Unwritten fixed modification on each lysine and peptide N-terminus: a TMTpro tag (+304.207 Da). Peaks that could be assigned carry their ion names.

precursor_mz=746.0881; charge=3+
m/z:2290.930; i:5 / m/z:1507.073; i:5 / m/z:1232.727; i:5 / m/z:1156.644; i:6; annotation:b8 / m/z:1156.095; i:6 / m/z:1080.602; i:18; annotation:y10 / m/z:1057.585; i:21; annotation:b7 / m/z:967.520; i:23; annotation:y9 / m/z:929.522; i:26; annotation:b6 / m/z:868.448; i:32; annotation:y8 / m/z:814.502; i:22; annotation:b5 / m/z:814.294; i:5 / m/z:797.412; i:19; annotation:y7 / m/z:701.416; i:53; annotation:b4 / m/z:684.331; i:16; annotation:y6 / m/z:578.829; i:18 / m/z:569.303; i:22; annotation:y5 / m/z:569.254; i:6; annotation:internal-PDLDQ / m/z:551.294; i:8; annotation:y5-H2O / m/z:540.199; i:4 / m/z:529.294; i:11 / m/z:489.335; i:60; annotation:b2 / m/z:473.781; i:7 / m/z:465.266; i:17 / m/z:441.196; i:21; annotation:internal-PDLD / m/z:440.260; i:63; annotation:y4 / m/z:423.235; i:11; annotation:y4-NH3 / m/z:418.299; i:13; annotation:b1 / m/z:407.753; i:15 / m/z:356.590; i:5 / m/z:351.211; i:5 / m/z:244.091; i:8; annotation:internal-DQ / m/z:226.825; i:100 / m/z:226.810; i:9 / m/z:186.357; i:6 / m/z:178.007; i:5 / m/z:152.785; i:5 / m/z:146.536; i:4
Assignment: IAPDLDQVLVALDEPPAR
Estimated confidence: 0.99
Calculated mass: 2235.2435 Da | Share of listed intensity explained: 65% | Cleavages seen: 13 of 17 | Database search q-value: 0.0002

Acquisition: Protein digestion was performed with trypsin. MS instrument: Orbitrap Fusion Lumos.